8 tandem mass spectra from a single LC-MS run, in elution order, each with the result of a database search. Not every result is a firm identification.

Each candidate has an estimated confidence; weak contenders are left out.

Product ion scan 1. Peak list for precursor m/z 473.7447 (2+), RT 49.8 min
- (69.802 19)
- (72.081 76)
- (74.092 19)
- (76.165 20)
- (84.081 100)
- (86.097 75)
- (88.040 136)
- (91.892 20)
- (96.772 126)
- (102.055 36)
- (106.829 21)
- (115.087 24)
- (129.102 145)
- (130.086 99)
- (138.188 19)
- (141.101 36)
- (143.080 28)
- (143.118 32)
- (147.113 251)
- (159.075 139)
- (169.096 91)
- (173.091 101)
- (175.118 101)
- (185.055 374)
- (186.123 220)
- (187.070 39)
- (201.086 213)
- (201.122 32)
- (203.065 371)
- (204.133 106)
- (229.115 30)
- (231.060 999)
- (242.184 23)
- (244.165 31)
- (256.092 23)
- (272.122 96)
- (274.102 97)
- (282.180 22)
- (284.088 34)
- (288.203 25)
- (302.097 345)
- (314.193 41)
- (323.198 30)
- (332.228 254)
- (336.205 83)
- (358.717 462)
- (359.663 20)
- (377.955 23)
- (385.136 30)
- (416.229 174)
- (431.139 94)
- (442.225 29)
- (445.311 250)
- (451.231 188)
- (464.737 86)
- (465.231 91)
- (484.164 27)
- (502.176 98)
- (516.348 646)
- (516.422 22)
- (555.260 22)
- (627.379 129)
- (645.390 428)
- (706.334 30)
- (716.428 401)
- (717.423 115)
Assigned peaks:
mz,ion
147.113,y1+ +K
332.228,y2+ +K(+57.02)
445.311,y3+ +L
516.348,y4+ +A
645.390,y5+ +E
323.198,y5++
716.428,y6+ +A
358.717,y6++
416.229,y7++ +D
231.060,b2+ +DD
302.097,b3+ +A
431.139,b4+ +E
502.176,b5+ +A
129.102,y1-H2O+
130.086,y1-NH3+
627.379,y5-H2O+
314.193,y5-H2O++
284.088,b3-H2O+
484.164,b5-H2O+
88.040,a1+
203.065,a2+
274.102,a3+
464.737,precursor-H2O++
465.231,precursor-NH3++
159.075,internal DA-CO
173.091,internal AE-CO
187.070,internal DA
201.086,internal AE
272.122,internal AEA
84.081,K-NH3 immonium
86.097,L/I immonium
102.055,E immonium
Potential peptides:
#1 DDAEALK(+57.02)K, probability 75%

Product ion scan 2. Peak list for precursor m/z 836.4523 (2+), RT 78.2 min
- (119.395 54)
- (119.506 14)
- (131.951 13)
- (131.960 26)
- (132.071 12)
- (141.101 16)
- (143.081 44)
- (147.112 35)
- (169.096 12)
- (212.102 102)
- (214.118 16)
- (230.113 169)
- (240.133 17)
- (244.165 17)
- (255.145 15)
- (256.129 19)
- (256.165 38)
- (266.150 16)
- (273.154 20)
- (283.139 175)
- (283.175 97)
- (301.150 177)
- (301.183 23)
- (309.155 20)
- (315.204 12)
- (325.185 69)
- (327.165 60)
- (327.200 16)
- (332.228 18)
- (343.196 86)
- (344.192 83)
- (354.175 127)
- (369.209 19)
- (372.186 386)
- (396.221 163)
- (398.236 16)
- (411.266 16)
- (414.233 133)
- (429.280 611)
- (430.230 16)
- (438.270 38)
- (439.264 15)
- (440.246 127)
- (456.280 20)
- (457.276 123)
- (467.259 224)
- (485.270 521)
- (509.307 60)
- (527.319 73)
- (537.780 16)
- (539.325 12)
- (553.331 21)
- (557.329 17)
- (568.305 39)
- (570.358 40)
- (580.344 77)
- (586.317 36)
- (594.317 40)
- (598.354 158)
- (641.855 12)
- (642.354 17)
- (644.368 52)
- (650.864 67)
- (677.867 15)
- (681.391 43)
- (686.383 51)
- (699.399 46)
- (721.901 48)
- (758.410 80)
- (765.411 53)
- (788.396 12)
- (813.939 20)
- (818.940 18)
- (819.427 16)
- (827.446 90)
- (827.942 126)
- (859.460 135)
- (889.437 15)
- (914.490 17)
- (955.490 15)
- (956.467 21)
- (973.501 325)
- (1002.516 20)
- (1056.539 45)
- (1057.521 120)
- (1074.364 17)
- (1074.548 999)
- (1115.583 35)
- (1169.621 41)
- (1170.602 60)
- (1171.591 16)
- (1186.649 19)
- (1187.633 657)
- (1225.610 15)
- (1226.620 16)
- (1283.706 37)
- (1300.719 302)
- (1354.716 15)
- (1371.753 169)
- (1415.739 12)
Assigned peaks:
mz,ion
147.112,y1+ +K
332.228,y2+ +K(+57.02)
429.280,y3+ +P
644.368,y5+ +SQ
758.410,y6+ +N
859.460,y7+ +T
973.501,y8+ +N
1074.548,y9+ +T
537.780,y9++
1187.633,y10+ +I
594.317,y10++
1300.719,y11+ +L
650.864,y11++
1371.753,y12+ +A
686.383,y12++
721.901,y13++ +A
765.411,y14++ +S
143.081,b2+ +AA
230.113,b3+ +S
301.150,b4+ +A
372.186,b5+ +A
485.270,b6+ +L
598.354,b7+ +I
699.399,b8+ +T
914.490,b10+ +NT
315.204,y2-NH3+
539.325,y4-H2O+
955.490,y8-H2O+
956.467,y8-NH3+
1056.539,y9-H2O+
1057.521,y9-NH3+
1169.621,y10-H2O+
1170.602,y10-NH3+
641.855,y11-H2O++
642.354,y11-NH3++
1354.716,y12-NH3+
677.867,y12-NH3++
212.102,b3-H2O+
283.139,b4-H2O+
354.175,b5-H2O+
467.259,b6-H2O+
580.344,b7-H2O+
681.391,b8-H2O+
1225.610,b13-H2O+
273.154,a4+
344.192,a5+
457.276,a6+
570.358,a7+
827.446,precursor-H2O++
827.942,precursor-NH3++
256.165,internal AAL
283.175,internal PK(+57.02)
343.196,internal SAAL
430.230,internal ITNT
1226.620,b13-H2O+ M+1
Potential peptides:
#1 AASAALITNTNSQPK(+57.02)K, probability 90%
Chemical formula: C70H122N22O25; Mass error: -3.0 ppm; Intensity explained: 83%; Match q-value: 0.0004

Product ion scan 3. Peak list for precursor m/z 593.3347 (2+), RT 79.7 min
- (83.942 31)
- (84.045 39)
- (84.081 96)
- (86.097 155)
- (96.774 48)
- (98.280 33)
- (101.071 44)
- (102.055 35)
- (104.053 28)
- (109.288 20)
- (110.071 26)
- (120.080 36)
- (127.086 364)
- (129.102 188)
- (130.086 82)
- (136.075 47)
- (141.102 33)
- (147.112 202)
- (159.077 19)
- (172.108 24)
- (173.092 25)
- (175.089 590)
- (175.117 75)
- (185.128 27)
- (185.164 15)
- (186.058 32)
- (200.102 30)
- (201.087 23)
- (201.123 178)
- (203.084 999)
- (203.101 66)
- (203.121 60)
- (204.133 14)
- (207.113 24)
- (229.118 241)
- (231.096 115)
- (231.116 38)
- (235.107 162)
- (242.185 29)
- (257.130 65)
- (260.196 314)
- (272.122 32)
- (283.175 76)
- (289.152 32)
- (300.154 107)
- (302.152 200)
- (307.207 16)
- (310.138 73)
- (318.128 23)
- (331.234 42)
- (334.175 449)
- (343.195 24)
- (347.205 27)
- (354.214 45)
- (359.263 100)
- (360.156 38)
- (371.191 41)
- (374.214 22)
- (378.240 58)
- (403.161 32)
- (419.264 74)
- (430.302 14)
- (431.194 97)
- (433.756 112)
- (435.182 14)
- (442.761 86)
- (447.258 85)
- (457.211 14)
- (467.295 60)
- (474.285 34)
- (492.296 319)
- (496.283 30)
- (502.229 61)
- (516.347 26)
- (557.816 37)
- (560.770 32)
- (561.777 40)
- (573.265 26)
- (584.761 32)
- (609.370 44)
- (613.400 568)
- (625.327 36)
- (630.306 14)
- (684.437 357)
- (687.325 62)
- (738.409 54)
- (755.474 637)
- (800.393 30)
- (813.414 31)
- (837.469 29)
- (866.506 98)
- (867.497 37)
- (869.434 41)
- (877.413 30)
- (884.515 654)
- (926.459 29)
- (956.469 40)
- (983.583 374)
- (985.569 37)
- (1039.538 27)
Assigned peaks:
mz,ion
147.112,y1+ +K
260.196,y2+ +I
331.234,y3+ +A
516.347,y4+ +K(+57.02)
613.400,y5+ +P
307.207,y5++
684.437,y6+ +A
755.474,y7+ +A
378.240,y7++
884.515,y8+ +E
442.761,y8++
983.583,y9+ +V
492.296,y9++
557.816,y10++ +M
203.084,b2+ +AM
302.152,b3+ +V
431.194,b4+ +E
502.229,b5+ +A
573.265,b6+ +A
129.102,y1-H2O+
130.086,y1-NH3+
242.185,y2-H2O+
866.506,y8-H2O+
867.497,y8-NH3+
433.756,y8-H2O++
175.089,a2+
173.092,internal EA-CO
185.128,internal AI
201.087,internal EA
201.123,internal VE-CO
203.121,internal MV-CO
229.118,internal VE
231.116,internal MV
272.122,internal EAA
283.175,internal PK(+57.02)
300.154,internal VEA
354.214,internal APK(+57.02)
360.156,internal MVE
371.191,internal VEAA
467.295,internal PK(+57.02)AI
84.045,E-H2O immonium
84.081,K-NH3 immonium
86.097,L/I immonium
102.055,E immonium
104.053,M immonium
Potential peptides:
#1 AMVEAAPK(+57.02)AIK, probability 90%
Chemical formula: C52H92N14O15S; Mass error: -3.3 ppm; Intensity explained: 72%; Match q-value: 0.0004

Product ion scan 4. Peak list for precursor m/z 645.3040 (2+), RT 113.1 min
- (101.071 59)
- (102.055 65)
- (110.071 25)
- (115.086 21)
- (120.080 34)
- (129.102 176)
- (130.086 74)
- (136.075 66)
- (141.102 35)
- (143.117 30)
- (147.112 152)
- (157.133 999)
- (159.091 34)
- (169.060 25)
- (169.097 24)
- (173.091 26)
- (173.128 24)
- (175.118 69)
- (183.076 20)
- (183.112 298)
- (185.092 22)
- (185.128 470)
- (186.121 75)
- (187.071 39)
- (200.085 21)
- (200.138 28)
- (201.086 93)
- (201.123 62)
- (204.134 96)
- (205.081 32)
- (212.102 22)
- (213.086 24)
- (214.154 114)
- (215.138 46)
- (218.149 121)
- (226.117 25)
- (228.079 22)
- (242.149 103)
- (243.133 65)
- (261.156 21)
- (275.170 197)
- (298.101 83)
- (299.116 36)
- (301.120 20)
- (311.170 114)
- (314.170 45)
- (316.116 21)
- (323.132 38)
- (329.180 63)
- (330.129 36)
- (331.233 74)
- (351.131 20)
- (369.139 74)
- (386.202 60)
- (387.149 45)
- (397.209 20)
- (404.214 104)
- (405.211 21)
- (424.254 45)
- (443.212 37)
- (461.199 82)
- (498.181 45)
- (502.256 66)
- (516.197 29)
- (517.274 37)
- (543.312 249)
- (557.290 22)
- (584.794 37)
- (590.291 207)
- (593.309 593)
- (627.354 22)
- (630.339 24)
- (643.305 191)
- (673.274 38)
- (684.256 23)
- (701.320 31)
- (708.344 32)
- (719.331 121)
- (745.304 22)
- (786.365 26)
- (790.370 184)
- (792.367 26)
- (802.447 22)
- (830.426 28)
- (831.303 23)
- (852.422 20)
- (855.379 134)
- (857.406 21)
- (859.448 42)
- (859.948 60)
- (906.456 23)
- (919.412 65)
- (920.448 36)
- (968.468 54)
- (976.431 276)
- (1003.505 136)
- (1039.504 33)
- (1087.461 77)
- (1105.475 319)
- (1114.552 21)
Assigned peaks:
mz,ion
147.112,y1+ +K
218.149,y2+ +A
404.214,y3+ +E(+57.02)
590.291,y4+ +W
719.331,y5+ +E
790.370,y6+ +A
919.412,y7+ +E
976.431,y8+ +G
1105.475,y9+ +E
185.128,b2+ +AI
314.170,b3+ +E
129.102,y1-H2O+
130.086,y1-NH3+
200.138,y2-H2O+
201.123,y2-NH3+
386.202,y3-H2O+
701.320,y5-H2O+
1087.461,y9-H2O+
157.133,a2+
169.060,internal EG-H2O
173.091,internal EA-CO
183.076,internal EA-H2O
187.071,internal EG
201.086,internal EA
215.138,internal IE-CO
243.133,internal IE
330.129,internal EAE
387.149,internal EGEA
102.055,E immonium
159.091,W immonium
Potential peptides:
#1 AIEGEAEWE(+57.02)AK, probability 35%
#2 ALEGEAEWE(+57.02)AK, probability 35%

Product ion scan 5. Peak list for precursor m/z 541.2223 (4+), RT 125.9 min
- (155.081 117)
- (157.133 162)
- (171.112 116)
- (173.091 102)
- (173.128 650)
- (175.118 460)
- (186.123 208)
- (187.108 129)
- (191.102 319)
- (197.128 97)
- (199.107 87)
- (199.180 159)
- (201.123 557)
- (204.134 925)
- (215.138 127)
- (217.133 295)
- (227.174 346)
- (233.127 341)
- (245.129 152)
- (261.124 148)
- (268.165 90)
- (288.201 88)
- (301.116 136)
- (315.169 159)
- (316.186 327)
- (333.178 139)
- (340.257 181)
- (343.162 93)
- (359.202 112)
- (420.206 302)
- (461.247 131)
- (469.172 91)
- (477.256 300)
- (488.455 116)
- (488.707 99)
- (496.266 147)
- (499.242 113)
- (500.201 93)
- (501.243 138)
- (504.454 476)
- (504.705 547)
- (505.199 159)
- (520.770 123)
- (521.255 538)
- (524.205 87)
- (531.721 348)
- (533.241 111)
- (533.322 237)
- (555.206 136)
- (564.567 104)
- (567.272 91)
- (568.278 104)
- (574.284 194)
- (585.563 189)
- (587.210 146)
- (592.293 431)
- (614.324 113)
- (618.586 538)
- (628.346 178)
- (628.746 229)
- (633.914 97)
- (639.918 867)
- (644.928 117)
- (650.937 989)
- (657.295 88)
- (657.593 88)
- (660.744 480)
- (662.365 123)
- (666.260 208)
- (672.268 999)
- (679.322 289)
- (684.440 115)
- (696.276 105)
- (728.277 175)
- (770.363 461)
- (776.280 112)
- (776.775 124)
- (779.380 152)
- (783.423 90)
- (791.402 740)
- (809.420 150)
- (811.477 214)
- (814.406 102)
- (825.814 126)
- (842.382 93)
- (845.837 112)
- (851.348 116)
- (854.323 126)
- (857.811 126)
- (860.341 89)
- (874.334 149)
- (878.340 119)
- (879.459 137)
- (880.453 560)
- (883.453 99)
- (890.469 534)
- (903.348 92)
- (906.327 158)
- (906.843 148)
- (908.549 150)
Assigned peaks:
mz,ion
204.134,y2+ +GK
333.178,y3+ +E
420.206,y4+ +S
521.255,y5+ +T
592.293,y6+ +A
679.322,y7+ +S
842.382,y8+ +Y
504.454,y18++++
245.129,b2+ +FP
186.123,y2-H2O+
187.108,y2-NH3+
315.169,y3-H2O+
574.284,y6-H2O+
217.133,a2+
504.705,y18++++ M+1
Potential peptides:
#1 FPYTTQM(+15.99)EGPNYSATSEGK plus a calcium ion in place of two protons (+37.947 Da), site not determined, probability 35%

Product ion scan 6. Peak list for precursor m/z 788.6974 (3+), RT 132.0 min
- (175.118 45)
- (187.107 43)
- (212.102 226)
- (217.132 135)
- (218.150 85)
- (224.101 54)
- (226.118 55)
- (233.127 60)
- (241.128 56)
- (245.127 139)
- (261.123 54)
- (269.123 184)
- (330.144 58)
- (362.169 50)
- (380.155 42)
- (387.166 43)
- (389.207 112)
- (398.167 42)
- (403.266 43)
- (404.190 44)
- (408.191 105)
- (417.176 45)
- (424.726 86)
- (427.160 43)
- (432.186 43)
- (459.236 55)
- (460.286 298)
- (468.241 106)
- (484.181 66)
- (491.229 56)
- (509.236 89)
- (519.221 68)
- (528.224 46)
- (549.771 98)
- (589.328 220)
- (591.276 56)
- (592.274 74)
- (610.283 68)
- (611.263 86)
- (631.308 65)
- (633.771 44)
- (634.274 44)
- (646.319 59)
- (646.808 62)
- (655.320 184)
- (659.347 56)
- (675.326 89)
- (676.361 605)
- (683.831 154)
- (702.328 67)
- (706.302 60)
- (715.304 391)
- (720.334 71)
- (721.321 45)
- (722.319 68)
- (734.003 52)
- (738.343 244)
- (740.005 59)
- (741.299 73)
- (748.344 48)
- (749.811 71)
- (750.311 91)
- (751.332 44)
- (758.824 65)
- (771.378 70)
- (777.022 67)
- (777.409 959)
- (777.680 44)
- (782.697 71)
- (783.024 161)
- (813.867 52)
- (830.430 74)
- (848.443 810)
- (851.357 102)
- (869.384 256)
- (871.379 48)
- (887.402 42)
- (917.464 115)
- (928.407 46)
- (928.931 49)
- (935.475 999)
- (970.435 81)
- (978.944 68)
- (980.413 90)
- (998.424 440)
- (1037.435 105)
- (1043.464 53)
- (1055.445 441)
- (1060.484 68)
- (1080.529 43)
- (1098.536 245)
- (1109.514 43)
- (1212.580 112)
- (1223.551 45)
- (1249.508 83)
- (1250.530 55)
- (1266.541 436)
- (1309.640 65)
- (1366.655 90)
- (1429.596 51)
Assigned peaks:
mz,ion
218.150,y2+ +AK
403.266,y3+ +K(+57.02)
460.286,y4+ +G
589.328,y5+ +E
676.361,y6+ +S
777.409,y7+ +T
389.207,y7++
848.443,y8+ +A
424.726,y8++
935.475,y9+ +S
468.241,y9++
1098.536,y10+ +Y
549.771,y10++
1212.580,y11+ +N
1309.640,y12+ +P
655.320,y12++
1366.655,y13+ +G
683.831,y13++
813.867,y15++ +ME
978.944,y18++ +TTQ
1060.484,y19++ +Y
245.127,b2+ +FP
408.191,b3+ +Y
509.236,b4+ +T
610.283,b5+ +T
738.343,b6+ +Q
869.384,b7+ +M
998.424,b8+ +E
1055.445,b9+ +G
1266.541,b11+ +PN
1429.596,b12+ +Y
830.430,y8-H2O+
917.464,y9-H2O+
459.236,y9-H2O++
1080.529,y10-H2O+
646.319,y12-H2O++
646.808,y12-NH3++
970.435,y18-NH3++
491.229,b4-H2O+
592.274,b5-H2O+
720.334,b6-H2O+
721.321,b6-NH3+
980.413,b8-H2O+
1037.435,b9-H2O+
1249.508,b11-NH3+
217.132,a2+
782.697,precursor-H2O+++
783.024,precursor-NH3+++
212.102,internal PN
233.127,internal PY-CO
261.123,internal PY
269.123,internal GPN
362.169,internal PYT
398.167,internal EGPN
432.186,internal GPNY
591.276,internal PYTTQ
722.319,internal PYTTQM
Potential peptides:
#1 FPYTTQMEGPNYSATSEGK(+57.02)AK, probability 65%
#2 PFYTTQMEGPNYSATSEGK(+57.02)AK, probability 20%
#3 FPYTTQMEGPNYSATSEGKAK(+57.02), probability 5%

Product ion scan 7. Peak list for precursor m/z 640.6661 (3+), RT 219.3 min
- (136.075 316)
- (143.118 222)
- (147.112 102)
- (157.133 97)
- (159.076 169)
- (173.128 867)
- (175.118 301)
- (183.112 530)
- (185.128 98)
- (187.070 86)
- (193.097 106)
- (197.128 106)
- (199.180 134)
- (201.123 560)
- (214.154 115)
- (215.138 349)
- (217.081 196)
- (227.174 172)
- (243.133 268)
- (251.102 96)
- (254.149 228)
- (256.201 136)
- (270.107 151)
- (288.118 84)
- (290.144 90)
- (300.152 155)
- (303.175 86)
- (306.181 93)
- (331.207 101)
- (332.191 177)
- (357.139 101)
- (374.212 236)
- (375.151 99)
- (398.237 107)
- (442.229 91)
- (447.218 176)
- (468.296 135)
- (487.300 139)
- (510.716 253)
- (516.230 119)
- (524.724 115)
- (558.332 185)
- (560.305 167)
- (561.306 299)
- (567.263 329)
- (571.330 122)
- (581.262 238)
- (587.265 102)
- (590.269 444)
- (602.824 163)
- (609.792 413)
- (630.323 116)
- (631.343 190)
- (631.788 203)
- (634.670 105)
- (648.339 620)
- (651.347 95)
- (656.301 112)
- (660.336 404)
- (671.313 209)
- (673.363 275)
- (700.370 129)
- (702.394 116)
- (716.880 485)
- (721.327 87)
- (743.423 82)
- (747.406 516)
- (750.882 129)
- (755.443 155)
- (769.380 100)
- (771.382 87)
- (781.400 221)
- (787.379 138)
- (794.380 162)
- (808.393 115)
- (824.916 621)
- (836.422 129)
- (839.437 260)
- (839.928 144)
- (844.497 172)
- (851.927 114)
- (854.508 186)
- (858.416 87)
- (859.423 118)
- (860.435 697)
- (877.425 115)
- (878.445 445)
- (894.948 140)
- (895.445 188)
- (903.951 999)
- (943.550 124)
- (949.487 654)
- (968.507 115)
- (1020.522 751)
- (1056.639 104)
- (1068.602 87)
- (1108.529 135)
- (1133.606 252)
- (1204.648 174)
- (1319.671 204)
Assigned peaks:
mz,ion
175.118,y1+ +R
303.175,y2+ +Q
374.212,y3+ +A
487.300,y4+ +I
558.332,y5+ +A
673.363,y6+ +D
836.422,y7+ +Y
1108.529,y10+ +SAN
839.437,y15++
903.951,y16++ +E
243.133,b2+ +LE
894.948,y16-H2O++
895.445,y16-NH3++
215.138,a2+
634.670,precursor-H2O+++
136.075,Y immonium
Potential peptides:
#1 LEAAEK(+57.02)LSANYDAIAQR, probability 40%
#2 LEAAE(+57.02)KLSANYDAIAQR, probability 10%
#3 (+57.02)-LEAAEKLSANYDAIAQR, probability 10%
#4 LE(+57.02)AAEKLSANYDAIAQR, probability 10%

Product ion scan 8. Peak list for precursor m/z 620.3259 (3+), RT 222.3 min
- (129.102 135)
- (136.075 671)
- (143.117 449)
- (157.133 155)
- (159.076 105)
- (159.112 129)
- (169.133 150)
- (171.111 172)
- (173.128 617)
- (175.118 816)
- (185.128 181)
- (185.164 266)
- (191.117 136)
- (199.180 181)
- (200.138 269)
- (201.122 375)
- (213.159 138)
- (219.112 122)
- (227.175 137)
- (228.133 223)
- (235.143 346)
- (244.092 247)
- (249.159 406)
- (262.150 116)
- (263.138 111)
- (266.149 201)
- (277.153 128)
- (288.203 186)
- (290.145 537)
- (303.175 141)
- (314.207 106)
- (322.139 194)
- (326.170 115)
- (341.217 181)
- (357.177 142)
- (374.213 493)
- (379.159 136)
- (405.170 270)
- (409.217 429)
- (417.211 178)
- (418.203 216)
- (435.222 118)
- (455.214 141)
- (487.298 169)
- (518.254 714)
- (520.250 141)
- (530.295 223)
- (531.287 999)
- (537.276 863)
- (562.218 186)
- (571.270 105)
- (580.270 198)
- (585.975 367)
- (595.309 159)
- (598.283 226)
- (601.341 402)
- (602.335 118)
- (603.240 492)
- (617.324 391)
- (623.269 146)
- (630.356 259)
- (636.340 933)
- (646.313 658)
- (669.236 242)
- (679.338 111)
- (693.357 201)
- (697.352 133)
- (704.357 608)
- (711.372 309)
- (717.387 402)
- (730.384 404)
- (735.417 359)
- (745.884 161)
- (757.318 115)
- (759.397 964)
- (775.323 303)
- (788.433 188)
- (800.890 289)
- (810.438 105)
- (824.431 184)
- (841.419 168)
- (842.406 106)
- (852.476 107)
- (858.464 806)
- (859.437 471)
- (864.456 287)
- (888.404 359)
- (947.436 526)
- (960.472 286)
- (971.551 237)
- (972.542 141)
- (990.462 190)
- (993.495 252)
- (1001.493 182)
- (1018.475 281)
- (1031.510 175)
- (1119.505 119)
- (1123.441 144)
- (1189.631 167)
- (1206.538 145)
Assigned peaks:
mz,ion
175.118,y1+ +R
262.150,y2+ +S
409.217,y3+ +F
537.276,y4+ +Q
636.340,y5+ +V
735.417,y6+ +V
864.456,y7+ +E
993.495,y8+ +E
595.309,y10++ +PV
228.133,b2+ +(+57.02)-GL
341.217,b3+ +I
571.270,b5+ +DD
520.250,y4-NH3+
693.357,y12-H2O++
200.138,a2+
Potential peptides:
#1 (+57.02)-GLIDDVPVEEVVQFSR, probability 40%

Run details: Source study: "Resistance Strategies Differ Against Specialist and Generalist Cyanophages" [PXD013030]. Sample conditions: organism: Synechococcus; treatment: cyanophage infection. Protease for the digest: trypsin. Spectra from Q Exactive, fragmentation method HCD.